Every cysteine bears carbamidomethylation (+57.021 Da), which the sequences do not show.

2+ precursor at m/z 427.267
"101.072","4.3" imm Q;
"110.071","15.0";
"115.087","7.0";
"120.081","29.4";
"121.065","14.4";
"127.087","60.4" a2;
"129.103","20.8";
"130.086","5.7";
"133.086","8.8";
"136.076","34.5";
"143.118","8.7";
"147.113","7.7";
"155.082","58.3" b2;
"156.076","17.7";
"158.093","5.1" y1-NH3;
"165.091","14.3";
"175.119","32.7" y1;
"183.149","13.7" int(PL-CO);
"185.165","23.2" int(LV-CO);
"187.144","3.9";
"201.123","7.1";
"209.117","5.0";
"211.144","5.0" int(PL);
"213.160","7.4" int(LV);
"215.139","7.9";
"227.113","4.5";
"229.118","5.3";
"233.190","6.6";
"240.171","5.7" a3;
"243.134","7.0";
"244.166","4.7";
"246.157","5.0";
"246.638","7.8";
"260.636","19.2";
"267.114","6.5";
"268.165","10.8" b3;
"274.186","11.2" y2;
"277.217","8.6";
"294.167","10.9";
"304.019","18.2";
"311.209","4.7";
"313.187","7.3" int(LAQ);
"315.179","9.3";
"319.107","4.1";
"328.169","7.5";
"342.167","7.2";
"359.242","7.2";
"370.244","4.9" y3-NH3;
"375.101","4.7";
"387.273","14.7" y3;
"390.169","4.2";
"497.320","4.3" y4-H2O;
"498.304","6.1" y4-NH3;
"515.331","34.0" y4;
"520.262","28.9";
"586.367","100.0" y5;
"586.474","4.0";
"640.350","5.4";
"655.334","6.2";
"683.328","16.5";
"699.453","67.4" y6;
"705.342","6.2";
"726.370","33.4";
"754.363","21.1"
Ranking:
#1 GPLAQLVR (prob. 99%)
Chemical formula: C38H68N12O10
Theoretical neutral mass: 852.5181 Da
Explained intensity: 50%
Bonds covered: 6 of 7
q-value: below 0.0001
Neutral mass: 852.519 Da
Stretches of unproven order: G1-P2

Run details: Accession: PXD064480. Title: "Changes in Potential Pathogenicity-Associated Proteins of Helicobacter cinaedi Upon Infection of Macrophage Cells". Organism: Helicobacter cinaedi CCUG 18818 = ATCC BAA-847. Sample conditions: strain: ATCC BAA-847. The protein sample was treated with trypsin for digestion. Instrument used: Q Exactive HF.